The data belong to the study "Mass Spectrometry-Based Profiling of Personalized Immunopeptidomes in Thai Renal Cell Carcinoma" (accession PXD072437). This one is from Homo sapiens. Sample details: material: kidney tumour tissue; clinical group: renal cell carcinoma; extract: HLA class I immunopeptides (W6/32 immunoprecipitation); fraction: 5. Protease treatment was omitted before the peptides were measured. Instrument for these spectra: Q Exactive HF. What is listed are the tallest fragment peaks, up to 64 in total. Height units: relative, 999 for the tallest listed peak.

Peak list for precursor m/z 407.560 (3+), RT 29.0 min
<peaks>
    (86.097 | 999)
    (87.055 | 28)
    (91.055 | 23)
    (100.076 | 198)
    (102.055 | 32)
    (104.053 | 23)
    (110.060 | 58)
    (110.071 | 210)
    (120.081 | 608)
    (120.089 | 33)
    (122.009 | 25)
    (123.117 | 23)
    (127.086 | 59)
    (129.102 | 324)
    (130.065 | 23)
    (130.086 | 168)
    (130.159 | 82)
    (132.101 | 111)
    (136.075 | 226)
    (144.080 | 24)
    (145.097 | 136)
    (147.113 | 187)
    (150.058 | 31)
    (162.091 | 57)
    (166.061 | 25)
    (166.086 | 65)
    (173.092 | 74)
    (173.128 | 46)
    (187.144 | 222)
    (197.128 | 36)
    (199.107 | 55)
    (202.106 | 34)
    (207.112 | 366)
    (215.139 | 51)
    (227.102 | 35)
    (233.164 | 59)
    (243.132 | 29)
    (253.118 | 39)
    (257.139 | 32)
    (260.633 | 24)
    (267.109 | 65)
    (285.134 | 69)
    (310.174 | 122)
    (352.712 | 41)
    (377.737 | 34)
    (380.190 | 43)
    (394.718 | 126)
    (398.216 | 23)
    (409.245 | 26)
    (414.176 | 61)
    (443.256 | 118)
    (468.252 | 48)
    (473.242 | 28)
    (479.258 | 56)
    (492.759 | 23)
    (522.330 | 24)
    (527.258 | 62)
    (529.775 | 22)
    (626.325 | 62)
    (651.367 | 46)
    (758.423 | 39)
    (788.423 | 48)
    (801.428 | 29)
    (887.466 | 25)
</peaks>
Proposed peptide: ATIFHELVYK, probability 99%
Mods: none; Matched intensity: 68%; Precursor neutral mass: 1219.658 Da
Fragment matches: 86.097: immonium L/I, 102.055: immonium E, 110.071: immonium H, 120.081: immonium F, 129.102: y1-18, 130.086: y1-17, 136.075: immonium Y, 145.097: a2, 147.113: y1, 173.092: b2, 187.144: internal TI-28, 197.128: internal TI-18, 215.139: internal TI, 243.132: internal EL, 257.139: internal FH-28, 267.109: internal HE, 285.134: internal FH, 310.174: y2, 380.190: internal HEL, 394.718: y6^2+, 398.216: internal IFH, 409.245: y3, 414.176: internal FHE, 468.252: y7^2+, 479.258: internal HELV, 522.330: y4, 527.258: internal IFHE, 651.367: y5, 788.423: y6